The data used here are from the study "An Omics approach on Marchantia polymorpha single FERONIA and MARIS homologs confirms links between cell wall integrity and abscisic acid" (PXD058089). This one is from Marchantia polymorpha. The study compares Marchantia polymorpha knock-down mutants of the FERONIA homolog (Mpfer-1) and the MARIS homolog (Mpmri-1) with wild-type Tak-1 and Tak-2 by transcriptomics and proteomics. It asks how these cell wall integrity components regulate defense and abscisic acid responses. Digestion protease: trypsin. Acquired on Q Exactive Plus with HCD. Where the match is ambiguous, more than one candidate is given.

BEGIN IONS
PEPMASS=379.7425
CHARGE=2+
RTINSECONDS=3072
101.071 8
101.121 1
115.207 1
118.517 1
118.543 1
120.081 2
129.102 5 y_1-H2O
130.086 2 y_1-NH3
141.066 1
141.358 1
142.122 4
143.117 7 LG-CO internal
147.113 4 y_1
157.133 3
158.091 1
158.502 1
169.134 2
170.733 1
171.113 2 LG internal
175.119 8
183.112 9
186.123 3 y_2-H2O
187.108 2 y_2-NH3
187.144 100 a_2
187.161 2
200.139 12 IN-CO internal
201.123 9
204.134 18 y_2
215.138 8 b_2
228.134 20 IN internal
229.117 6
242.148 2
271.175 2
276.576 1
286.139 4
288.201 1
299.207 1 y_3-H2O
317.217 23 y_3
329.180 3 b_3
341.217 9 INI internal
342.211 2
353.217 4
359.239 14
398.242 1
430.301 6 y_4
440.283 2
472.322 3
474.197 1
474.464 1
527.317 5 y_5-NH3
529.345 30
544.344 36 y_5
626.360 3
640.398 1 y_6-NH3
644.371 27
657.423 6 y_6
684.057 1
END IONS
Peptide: TINILGK
Assignment confidence: very high
Other possibilities: -
PTMs: none
Chemical formula: C34H63N9O10
Theoretical neutral mass: 757.4698 Da
Intensity explained: 62%
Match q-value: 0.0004
Precursor neutral mass: 757.470 Da
Stretches of unproven order: none